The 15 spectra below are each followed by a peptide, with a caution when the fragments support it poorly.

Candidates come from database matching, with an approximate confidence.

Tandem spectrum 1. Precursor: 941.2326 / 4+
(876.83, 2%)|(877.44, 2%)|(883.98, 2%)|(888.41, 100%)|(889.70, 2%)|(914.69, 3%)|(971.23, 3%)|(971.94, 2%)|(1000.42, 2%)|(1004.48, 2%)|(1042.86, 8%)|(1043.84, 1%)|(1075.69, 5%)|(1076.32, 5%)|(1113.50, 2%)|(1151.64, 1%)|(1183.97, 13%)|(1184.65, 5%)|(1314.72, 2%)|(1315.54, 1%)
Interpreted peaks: 888.41 is y15(2+)
Plausible peptides:
#1 DVPNLVDVAVLPGGHFVEEDSPEEVNSLLIHFFK, probability 60%

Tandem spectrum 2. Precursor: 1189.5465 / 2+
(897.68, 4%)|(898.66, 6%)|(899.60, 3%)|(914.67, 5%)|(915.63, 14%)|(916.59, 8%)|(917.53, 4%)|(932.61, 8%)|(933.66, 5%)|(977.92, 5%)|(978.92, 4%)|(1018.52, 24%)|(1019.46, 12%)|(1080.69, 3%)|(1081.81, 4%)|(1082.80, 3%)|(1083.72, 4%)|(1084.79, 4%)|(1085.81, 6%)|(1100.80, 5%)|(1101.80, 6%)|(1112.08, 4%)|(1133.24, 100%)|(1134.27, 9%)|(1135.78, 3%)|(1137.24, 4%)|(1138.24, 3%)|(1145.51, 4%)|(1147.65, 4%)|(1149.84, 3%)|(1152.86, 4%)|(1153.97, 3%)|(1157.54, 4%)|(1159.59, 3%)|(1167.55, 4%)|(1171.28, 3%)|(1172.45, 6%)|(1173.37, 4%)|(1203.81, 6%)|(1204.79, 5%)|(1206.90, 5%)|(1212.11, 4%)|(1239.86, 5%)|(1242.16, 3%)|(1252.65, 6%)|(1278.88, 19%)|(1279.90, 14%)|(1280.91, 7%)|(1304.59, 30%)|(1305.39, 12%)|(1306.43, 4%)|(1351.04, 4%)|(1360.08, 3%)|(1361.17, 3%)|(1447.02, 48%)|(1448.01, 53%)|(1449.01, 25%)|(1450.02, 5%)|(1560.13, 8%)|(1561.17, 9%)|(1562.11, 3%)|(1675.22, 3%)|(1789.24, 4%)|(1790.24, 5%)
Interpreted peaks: 1080.69 is y9, 1278.88 is y11 +PT, 1447.02 is y13 +PA, 1560.13 is y14 +L, 1675.22 is y15 +D, 1789.24 is y16 +N, 932.61 is b8, 1100.80 is b10 +PA, 914.67 is b8-H2O, 915.63 is b8-NH3, 1083.72 is b10-NH3, 916.59 is b8-NH3 13C, 933.66 is b8 13C, 1279.90 is y11 13C, 1448.01 is y13 13C, 1561.17 is y14 13C, 1790.24 is y16 13C
Plausible peptides:
#1 GNTMWNDLPAPTGDLYSWDPK, probability 90%
Chemical formula: C107H152N26O34S; Calculated monoisotopic mass: 2377.0685 Da; Matched intensity: 36%

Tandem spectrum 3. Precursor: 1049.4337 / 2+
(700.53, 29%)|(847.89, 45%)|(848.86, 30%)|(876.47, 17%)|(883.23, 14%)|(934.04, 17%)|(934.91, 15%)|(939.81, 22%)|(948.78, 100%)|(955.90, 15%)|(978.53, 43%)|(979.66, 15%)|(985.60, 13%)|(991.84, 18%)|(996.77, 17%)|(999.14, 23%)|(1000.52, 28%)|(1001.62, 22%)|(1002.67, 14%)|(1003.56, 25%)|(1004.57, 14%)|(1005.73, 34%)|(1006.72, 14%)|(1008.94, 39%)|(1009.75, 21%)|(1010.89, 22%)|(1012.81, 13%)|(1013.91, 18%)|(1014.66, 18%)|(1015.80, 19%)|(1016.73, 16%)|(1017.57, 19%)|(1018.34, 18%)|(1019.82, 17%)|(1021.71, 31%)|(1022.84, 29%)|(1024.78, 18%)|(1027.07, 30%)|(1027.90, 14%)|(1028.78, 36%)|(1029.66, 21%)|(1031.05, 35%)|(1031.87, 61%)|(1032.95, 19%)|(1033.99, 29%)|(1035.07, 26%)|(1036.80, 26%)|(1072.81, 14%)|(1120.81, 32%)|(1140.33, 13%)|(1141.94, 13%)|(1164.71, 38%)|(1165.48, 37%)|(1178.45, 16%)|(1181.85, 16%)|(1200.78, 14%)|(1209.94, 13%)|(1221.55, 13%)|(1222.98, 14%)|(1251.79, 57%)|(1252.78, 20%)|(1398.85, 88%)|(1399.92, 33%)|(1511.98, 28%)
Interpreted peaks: 876.47 is y7, 991.84 is y8 +D, 1120.81 is y9 +E, 1251.79 is y10 +M, 1398.85 is y11 +F, 1511.98 is y12 +I, 948.78 is y16(2+), 700.53 is b7, 978.53 is b9 +FM, 979.66 is b9 13C, 1252.78 is y10 13C, 1399.92 is y11 13C
Plausible peptides:
#1 SDPESAIFMEDEEDDVNR, probability 90%
Chemical formula: C85H128N22O38S; Calculated monoisotopic mass: 2096.8481 Da; Matched intensity: 29%; From protein: tyrosine--tRNA ligase (SELMODRAFT_140742, D8QSG6)

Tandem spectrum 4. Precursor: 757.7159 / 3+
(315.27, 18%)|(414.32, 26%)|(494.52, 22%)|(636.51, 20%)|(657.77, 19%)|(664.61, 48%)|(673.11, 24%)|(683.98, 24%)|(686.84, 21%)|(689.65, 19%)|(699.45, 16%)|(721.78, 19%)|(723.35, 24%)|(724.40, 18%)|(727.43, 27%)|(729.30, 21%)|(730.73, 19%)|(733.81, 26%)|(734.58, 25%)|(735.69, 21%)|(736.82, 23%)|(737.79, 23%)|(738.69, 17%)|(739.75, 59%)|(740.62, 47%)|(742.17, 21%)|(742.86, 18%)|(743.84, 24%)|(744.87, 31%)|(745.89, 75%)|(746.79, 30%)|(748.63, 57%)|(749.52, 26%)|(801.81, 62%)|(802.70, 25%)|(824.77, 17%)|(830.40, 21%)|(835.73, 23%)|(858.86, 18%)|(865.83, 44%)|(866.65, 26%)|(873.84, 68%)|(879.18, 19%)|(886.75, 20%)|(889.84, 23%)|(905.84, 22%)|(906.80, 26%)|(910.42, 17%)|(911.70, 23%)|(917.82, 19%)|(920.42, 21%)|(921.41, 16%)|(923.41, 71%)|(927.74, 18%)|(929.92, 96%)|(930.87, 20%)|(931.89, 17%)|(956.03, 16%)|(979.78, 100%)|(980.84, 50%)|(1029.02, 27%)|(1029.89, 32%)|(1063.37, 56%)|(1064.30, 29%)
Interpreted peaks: 636.51 is y6, 801.81 is y16(2+), 865.83 is y17(2+) +Q, 929.92 is y18(2+) +Q, 315.27 is b4, 414.32 is b5 +V, 1063.37 is b22(2+)
Plausible peptides:
#1 (ac)-SGGAVQQSPPGEEVAAQAASLFK, probability 90%
Chemical formula: C98H155N27O35; Calculated monoisotopic mass: 2270.1179 Da; Matched intensity: 17%; From protein: HIT domain-containing protein (SELMODRAFT_121527, D8SNZ8)

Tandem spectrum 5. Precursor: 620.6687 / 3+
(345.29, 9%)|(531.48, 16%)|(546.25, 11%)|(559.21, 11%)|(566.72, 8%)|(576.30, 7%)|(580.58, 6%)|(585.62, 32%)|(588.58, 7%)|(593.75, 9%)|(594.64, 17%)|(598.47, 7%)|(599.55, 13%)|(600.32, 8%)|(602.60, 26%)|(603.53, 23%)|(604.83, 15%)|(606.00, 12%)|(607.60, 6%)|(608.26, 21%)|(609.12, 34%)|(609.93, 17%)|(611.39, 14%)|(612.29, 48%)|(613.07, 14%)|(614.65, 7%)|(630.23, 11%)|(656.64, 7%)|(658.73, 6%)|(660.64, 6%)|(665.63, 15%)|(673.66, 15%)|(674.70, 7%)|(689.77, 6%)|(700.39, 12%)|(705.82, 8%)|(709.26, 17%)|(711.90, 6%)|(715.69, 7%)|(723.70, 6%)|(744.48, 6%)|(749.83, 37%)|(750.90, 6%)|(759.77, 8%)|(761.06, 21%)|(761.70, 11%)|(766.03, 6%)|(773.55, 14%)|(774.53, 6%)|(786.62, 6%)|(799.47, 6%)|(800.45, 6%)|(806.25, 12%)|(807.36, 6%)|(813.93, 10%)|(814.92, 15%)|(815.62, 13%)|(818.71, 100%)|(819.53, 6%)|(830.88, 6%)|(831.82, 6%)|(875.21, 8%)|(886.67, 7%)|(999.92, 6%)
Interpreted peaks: 345.29 is y3 +LGR, 531.48 is y5 +SV, 602.60 is y6 +A, 673.66 is y7 +A, 744.48 is y8 +A, 593.75 is y12(2+), 559.21 is b10(2+), 594.64 is b11(2+) +A, 630.23 is b12(2+) +A, 665.63 is b13(2+) +A, 709.26 is b14(2+) +S, 585.62 is b11-H2O(2+), 749.83 is b15-H2O(2+), 806.25 is b16-H2O(2+), 674.70 is y7 13C
Plausible peptides:
#1 VPEGEYVLQTAAASVLGR, probability 90%
Chemical formula: C82H134N22O27; Calculated monoisotopic mass: 1858.9789 Da; Matched intensity: 28%; From protein: Enoyl reductase (ER) domain-containing protein (SELMODRAFT_438497, D8QYJ4)

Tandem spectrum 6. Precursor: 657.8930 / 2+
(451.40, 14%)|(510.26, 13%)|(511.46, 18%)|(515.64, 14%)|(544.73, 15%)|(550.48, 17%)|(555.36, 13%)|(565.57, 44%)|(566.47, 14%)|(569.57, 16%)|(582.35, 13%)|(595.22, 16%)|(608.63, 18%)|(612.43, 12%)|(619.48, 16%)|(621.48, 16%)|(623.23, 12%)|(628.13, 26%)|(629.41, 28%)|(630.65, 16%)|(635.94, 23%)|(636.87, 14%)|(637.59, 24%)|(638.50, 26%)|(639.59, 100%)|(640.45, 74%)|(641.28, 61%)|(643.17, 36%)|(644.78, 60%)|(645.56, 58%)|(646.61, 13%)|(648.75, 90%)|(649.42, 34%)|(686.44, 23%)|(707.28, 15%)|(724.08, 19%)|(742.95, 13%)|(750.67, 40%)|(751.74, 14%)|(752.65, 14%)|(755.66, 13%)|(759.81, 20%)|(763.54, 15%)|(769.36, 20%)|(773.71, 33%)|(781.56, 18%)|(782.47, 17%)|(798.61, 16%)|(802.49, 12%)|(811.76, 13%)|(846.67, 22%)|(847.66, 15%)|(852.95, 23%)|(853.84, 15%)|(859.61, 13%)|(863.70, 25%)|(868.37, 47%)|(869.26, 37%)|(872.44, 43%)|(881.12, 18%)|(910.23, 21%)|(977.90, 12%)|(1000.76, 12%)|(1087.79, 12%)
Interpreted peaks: 451.40 is y3 +IYR, 550.48 is y4 +V, 637.59 is y5 +S, 750.67 is y6 +L, 863.70 is y7 +I, 565.57 is b5, 846.67 is b8-H2O or y7-NH3, 977.90 is y8 or b9, 648.75 is p-H2O(2+), 566.47 is b5 13C, 751.74 is y6 13C
Plausible peptides:
#1 (pyro)-QLLNILSVIYR, probability 98%
Chemical formula: C62H103N15O16; Calculated monoisotopic mass: 1313.7707 Da; Matched intensity: 20%; From protein: Alpha-1,4 glucan phosphorylase (SELMODRAFT_164611, D8QTF4)

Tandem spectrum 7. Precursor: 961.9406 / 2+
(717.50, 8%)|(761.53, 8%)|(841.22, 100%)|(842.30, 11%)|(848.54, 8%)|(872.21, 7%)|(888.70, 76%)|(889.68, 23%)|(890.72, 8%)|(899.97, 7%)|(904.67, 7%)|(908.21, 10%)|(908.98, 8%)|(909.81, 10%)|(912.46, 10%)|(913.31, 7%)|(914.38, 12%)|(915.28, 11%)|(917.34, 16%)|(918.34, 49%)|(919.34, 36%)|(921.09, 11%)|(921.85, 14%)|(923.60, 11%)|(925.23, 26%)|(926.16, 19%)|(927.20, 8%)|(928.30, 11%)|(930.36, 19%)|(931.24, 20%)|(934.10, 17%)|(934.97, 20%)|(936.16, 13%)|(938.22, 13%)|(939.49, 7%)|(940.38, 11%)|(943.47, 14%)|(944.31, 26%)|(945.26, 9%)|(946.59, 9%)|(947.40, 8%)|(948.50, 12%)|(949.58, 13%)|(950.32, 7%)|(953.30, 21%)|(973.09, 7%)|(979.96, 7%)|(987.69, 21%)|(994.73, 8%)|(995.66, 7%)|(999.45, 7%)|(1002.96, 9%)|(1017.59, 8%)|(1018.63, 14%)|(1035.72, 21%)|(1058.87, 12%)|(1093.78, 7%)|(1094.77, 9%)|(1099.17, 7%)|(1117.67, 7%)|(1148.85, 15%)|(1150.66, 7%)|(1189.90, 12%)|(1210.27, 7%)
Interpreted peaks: 888.70 is y8, 987.69 is y9 +V, 1058.87 is y10 +A, 1189.90 is y11 +M, 1035.72 is b9, 717.50 is b6-NH3, 848.54 is b7-NH3, 1017.59 is b9-H2O, 1018.63 is b9-NH3, 953.30 is p-H2O(2+), 889.68 is y8 13C
Plausible peptides:
#1 QM(ox)SQGWMAVPLEDSATR, probability 70%
#2 QMSQGWM(ox)AVPLEDSATR, probability 20%
From protein: protein-disulfide reductase (SELMODRAFT_440252, D8RAI0)

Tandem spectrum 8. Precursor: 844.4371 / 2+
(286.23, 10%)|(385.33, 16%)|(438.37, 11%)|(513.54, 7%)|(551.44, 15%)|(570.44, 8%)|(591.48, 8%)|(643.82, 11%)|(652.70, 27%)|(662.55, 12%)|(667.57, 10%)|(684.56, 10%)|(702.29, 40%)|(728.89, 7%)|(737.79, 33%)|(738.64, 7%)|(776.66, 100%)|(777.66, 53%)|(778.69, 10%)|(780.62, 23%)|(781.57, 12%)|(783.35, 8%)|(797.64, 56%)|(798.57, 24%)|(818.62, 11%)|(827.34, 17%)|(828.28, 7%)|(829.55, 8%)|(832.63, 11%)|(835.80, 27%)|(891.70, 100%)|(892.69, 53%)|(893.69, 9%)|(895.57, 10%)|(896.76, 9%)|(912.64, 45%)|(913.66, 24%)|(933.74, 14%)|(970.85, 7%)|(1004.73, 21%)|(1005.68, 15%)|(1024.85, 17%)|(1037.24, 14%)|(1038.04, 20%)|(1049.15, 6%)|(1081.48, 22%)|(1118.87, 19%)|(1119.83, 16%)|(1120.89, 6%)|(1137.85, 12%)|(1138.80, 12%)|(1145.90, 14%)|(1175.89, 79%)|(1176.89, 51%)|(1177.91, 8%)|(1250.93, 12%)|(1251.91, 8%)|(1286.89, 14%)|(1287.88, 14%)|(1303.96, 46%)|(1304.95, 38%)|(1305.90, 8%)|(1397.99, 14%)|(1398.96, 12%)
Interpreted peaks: 438.37 is y4, 551.44 is y5 +L, 776.66 is y8 +PGA, 891.70 is y9 +D, 1004.73 is y10 +I, 1118.87 is y11 +N, 1175.89 is y12 +G, 1303.96 is y13 +Q, 652.70 is y13(2+), 702.29 is y14(2+) +V, 737.79 is y15(2+) +A, 286.23 is b3 +DVA, 385.33 is b4 +V, 513.54 is b5 +Q, 570.44 is b6 +G, 684.56 is b7 +N, 797.64 is b8 +I, 912.64 is b9 +D, 1137.85 is b12 +PGA, 1250.93 is b13 +L, 1397.99 is b14 +F, 662.55 is y7-NH3, 1286.89 is y13-NH3, 667.57 is b7-NH3, 780.62 is b8-NH3, 895.57 is b9-NH3, 835.80 is p-H2O(2+), 777.66 is y8 13C, 781.57 is b8-NH3 13C, 798.57 is b8 13C, 892.69 is y9 13C, 913.66 is b9 13C, 1005.68 is y10 13C, 1119.83 is y11 13C, 1176.89 is y12 13C, 1251.91 is b13 13C, 1287.88 is y13-NH3 13C, 1304.95 is y13 13C, 1398.96 is b14 13C
Plausible peptides:
#1 DVAVQGNIDPGALFGSK, probability 99%
Chemical formula: C74H118N20O25; Calculated monoisotopic mass: 1686.8577 Da; Matched intensity: 80%

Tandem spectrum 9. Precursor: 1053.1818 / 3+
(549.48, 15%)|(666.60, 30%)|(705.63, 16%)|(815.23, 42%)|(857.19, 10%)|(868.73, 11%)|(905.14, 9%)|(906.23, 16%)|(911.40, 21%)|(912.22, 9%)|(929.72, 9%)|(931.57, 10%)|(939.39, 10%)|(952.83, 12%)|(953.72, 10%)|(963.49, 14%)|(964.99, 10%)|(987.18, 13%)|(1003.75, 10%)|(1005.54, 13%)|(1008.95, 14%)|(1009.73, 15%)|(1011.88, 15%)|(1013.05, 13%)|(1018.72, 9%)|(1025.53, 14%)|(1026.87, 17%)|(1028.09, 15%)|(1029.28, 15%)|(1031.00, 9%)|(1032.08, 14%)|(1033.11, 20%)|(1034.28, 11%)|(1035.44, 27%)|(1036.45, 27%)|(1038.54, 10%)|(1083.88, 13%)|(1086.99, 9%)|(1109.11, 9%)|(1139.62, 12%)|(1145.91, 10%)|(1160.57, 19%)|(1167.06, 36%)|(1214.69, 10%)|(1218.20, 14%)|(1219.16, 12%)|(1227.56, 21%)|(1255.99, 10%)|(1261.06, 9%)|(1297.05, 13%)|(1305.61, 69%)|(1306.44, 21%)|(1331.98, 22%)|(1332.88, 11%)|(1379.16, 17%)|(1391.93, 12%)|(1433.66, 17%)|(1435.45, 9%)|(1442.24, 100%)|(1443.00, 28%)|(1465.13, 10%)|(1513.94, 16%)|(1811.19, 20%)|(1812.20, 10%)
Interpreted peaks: 549.48 is y4, 705.63 is y6 +GV, 1145.91 is b21(2+), 1227.56 is b22(2+) +Y, 1255.99 is b23(2+) +G, 1305.61 is b24(2+) +V, 1435.45 is b26(2+) +FI, 963.49 is y8-H2O, 1218.20 is b22-H2O(2+)
Plausible peptides:
#1 HFDAGLNTFDLADIYGPAEELYGVFINR, probability 90%
Chemical formula: C146H209N35O44; Calculated monoisotopic mass: 3156.5193 Da; Matched intensity: 16%

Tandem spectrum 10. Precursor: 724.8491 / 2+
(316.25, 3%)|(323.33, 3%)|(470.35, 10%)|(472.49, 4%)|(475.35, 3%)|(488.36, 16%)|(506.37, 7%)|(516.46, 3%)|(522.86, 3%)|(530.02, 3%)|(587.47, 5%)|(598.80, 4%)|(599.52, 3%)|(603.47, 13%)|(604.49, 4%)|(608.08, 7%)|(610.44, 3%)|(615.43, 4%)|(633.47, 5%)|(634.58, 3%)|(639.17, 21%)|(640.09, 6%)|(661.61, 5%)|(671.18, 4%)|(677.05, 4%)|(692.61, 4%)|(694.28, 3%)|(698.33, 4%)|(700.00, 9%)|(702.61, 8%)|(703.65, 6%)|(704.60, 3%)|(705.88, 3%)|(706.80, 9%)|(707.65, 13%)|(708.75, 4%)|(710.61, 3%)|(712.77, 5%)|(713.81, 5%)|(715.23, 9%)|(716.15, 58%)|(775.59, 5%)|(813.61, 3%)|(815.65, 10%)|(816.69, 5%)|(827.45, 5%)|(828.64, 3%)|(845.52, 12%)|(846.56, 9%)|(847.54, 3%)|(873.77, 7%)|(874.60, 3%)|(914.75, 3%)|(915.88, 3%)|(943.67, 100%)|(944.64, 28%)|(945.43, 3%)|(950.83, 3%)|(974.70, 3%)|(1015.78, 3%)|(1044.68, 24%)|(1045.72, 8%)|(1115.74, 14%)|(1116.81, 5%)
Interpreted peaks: 475.35 is y4, 661.61 is y5 +W, 775.59 is y6 +N, 846.56 is y7 +A, 943.67 is y8 +P, 1044.68 is y9 +T, 522.86 is y9(2+), 1115.74 is y10 +A, 506.37 is b5, 603.47 is b6 +P, 974.70 is b9 +ANW, 316.25 is b3-H2O, 488.36 is b5-H2O, 716.15 is p-H2O(2+), 604.49 is b6 13C, 847.54 is y7 13C, 944.64 is y8 13C, 1045.72 is y9 13C, 1116.81 is y10 13C
Plausible peptides:
#1 FSVATPANWENGR, probability 99%
Chemical formula: C64H93N19O20; Calculated monoisotopic mass: 1447.6844 Da; Matched intensity: 56%

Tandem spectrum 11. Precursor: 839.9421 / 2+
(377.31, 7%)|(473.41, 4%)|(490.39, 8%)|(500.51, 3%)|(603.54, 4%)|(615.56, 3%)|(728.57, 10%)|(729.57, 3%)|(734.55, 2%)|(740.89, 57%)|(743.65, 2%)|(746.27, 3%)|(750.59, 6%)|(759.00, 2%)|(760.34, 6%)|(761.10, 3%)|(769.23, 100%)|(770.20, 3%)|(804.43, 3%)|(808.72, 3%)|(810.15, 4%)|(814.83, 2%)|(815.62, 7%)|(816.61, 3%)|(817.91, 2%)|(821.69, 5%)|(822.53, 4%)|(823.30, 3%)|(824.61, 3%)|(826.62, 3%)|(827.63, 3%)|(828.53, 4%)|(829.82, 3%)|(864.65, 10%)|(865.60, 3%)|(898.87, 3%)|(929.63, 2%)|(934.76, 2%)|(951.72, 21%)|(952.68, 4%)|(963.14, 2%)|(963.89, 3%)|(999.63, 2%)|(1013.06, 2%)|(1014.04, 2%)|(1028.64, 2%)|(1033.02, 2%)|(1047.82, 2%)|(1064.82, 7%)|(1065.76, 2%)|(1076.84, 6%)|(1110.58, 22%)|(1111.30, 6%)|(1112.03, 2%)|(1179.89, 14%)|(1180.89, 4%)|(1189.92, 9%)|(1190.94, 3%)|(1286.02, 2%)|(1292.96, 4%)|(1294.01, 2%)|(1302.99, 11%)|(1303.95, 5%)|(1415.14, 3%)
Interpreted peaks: 377.31 is y3 +SDR, 490.39 is y4 +I, 603.54 is y5 +I, 750.59 is y6 +F, 864.65 is y7 +N, 951.72 is y8 +S, 1064.82 is y9 +I, 1179.89 is y10 +D, 1292.96 is y11 +L, 769.23 is y13(2+) +PF, 500.51 is b5, 615.56 is b6 +D, 728.57 is b7 +I, 815.62 is b8 +S, 929.63 is b9 +N, 1076.84 is b10 +F, 1189.92 is b11 +I, 1302.99 is b12 +I, 473.41 is y4-NH3, 934.76 is y8-NH3, 1047.82 is y9-NH3, 1286.02 is b12-NH3, 729.57 is b7 13C, 816.61 is b8 13C, 865.60 is y7 13C, 952.68 is y8 13C, 1065.76 is y9 13C, 1180.89 is y10 13C, 1190.94 is b11 13C, 1294.01 is y11 13C, 1303.95 is b12 13C
Plausible peptides:
#1 AAPFLDISNFIISDR, probability 99%
Chemical formula: C77H119N19O23; Calculated monoisotopic mass: 1677.8726 Da; Matched intensity: 61%

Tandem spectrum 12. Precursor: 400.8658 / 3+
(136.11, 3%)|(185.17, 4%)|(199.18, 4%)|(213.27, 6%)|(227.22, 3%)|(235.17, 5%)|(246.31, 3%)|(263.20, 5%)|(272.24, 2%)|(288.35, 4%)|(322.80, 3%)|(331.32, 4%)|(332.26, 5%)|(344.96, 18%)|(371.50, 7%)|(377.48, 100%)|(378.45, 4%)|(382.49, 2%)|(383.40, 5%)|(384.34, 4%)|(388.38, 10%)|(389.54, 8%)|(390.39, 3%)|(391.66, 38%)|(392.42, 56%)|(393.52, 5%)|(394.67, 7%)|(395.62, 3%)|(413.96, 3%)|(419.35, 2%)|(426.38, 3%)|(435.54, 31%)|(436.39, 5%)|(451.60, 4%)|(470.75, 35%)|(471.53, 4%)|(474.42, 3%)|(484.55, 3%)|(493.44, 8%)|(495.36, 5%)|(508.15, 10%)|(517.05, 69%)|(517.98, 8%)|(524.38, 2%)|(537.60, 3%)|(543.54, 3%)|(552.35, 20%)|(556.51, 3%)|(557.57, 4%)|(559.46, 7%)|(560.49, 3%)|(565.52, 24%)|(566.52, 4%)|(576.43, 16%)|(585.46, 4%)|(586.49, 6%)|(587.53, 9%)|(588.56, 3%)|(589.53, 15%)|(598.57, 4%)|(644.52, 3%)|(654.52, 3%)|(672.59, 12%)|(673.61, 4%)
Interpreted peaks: 288.35 is y2 +IR, 419.35 is y3 +M, 435.54 is y7(2+), 517.05 is y8(2+) +Y, 344.96 is y8(3+), 565.52 is y9(2+) +P, 377.48 is y9(3+), 332.26 is b3 +APY, 391.66 is b7(2+), 508.15 is y8-H2O(2+) or y8-NH3(2+), 136.11 is Imm-Y
Plausible peptides:
#1 APYPTDHMIR, probability 95%
Chemical formula: C53H81N15O15S; Calculated monoisotopic mass: 1199.5757 Da; Matched intensity: 46%

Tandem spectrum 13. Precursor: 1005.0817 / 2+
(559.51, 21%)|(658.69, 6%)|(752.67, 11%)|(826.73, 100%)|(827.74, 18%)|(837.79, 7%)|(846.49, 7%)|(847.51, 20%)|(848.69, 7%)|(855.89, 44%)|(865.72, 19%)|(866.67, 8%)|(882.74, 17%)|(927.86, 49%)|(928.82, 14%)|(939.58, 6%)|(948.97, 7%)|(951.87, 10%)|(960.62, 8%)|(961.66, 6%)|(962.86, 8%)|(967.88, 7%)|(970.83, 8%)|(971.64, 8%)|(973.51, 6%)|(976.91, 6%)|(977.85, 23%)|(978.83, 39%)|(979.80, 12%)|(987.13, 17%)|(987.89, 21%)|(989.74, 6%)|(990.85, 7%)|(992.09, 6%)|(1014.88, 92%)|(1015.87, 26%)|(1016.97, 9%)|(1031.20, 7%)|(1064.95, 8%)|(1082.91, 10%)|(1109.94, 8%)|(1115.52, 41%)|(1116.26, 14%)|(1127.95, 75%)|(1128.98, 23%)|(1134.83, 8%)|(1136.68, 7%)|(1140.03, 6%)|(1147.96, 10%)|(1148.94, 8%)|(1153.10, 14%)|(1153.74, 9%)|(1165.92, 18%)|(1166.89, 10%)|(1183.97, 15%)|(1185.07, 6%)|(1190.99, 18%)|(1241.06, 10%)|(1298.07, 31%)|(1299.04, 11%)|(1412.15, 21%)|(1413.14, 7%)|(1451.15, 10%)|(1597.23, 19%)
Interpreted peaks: 559.51 is y5, 658.69 is y6 +V, 826.73 is y8 +PA, 927.86 is y9 +T, 1014.88 is y10 +S, 1127.95 is y11 +L, 1241.06 is y12 +L, 1298.07 is y13 +G, 1412.15 is y14 +N, 1597.23 is y16 +GQ, 855.89 is y17(2+) +I, 948.97 is y18(2+) +W, 882.74 is b8, 1082.91 is b10 +LS, 1183.97 is b11 +T, 1451.15 is b14 +PAV, 1109.94 is y11-H2O, 752.67 is b7-NH3, 865.72 is b8-NH3, 977.85 is b9-H2O, 978.83 is b9-NH3, 1165.92 is b11-H2O, 967.88 is a9, 827.74 is y8 13C, 866.67 is b8-NH3 13C, 928.82 is y9 13C, 979.80 is b9-NH3 13C, 1015.87 is y10 13C, 1128.98 is y11 13C, 1185.07 is b11 13C, 1299.04 is y13 13C, 1413.14 is y14 13C
Plausible peptides:
#1 IWIGQNGLLSTPAVSAIIR, probability 99%
Chemical formula: C92H153N25O25; Calculated monoisotopic mass: 2008.1469 Da; Matched intensity: 70%

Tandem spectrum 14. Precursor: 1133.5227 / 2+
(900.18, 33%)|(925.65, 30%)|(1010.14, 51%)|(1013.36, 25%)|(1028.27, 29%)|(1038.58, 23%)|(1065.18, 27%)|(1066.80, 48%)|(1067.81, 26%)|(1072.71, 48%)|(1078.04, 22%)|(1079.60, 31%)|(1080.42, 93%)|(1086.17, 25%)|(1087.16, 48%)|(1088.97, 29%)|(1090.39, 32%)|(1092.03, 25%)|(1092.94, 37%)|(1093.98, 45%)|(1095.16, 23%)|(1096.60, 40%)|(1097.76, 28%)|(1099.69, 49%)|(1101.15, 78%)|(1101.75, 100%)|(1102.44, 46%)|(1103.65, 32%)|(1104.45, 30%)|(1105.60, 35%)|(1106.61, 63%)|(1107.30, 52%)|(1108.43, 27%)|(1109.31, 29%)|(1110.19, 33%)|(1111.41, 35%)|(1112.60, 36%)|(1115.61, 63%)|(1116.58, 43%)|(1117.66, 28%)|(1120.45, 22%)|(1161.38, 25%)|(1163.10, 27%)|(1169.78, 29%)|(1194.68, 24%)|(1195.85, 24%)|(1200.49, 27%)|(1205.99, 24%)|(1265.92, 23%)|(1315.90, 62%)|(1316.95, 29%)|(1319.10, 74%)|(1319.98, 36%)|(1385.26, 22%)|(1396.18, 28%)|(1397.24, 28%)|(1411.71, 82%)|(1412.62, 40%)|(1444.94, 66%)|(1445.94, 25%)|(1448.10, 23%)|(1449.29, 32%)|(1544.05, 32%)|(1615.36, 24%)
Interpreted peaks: 925.65 is y8, 1072.71 is y9 +F, 1315.90 is y11 +GW, 1444.94 is y12 +E, 1544.05 is y13 +V, 1194.68 is b10, 1316.95 is y11 13C, 1445.94 is y12 13C
Plausible peptides:
#1 IM(ox)YGELVEGWFELYNDSGK, probability 40%

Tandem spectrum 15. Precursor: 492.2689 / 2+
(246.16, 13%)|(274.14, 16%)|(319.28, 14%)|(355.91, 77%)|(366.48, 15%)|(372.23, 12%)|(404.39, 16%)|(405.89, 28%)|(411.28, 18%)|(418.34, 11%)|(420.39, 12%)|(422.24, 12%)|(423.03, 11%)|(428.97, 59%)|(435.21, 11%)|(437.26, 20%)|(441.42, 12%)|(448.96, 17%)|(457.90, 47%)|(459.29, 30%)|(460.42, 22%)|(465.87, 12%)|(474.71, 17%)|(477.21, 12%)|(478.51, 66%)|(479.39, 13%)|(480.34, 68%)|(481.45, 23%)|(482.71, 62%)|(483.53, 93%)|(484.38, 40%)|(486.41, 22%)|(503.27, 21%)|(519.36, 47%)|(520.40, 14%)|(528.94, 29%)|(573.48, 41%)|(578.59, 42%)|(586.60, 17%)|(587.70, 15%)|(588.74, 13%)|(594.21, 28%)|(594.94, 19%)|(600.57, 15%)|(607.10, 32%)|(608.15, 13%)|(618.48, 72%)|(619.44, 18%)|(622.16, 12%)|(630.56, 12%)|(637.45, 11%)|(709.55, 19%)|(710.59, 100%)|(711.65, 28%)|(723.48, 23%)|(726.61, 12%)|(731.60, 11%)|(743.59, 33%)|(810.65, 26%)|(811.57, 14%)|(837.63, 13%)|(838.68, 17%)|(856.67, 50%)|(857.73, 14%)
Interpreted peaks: 573.48 is y5, 710.59 is y6 +H, 355.91 is y6(2+), 448.96 is y7(2+) +W, 274.14 is b2 +SW, 411.28 is b3 +H, 637.45 is b5 +LL, 246.16 is a2, 483.53 is p-H2O(2+), 711.65 is y6 13C
Plausible peptides:
#1 SWHLLAEK, probability 70%

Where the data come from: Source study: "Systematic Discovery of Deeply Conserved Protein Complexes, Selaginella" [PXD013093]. The origin of the sample is Selaginella moellendorffii. The proteins had been digested by trypsin. MS used: Orbitrap Fusion Lumos. Fragment tolerance: 0.5 m/z.